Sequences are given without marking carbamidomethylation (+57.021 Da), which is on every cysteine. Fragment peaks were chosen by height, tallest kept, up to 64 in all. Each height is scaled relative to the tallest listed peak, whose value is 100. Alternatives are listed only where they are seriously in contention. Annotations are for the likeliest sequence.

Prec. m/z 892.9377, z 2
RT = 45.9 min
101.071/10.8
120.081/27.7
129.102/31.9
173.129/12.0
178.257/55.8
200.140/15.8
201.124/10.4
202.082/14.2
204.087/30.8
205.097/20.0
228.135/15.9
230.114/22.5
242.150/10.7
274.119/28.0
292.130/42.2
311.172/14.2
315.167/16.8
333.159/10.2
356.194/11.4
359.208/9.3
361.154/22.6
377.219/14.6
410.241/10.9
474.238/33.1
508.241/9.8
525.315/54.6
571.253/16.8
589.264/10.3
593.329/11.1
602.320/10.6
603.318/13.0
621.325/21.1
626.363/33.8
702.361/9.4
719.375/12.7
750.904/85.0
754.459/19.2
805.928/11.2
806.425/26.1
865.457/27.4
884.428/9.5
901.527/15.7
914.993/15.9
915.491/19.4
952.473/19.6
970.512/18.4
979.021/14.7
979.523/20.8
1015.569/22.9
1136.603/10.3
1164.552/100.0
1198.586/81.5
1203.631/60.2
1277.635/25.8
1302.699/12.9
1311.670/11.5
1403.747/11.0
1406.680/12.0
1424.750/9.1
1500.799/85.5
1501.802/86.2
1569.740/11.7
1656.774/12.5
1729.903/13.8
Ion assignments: {"y9": 952.473, "y11 +PD": 1164.552, "y12 +L": 1277.635, "y13 +E": 1406.680, "y14 +Y": 1569.740, "y15 +S": 1656.774, "b4": 508.241, "b5 +L": 621.325, "b14": 1501.802, "b5-H2O": 603.318, "a5": 593.329, "precursor-NH3^2": 884.428, "immonium Q": 101.071}
Leading candidate: KSYELPDGQVITIGNE with a sodium ion in place of a proton (+21.982 Da) (unlocalised)
Estimated confidence: possible
Precursor neutral mass: 1783.861 Da

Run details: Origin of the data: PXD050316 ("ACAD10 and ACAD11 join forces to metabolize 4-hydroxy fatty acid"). The sample analysed here came from Homo sapiens. Conditions of this sample: material: cell lysate affinity pull-down; extract: anti-HA pull-down. Digestion was done with Glu-C. Setup: Orbitrap Fusion Lumos, HCD.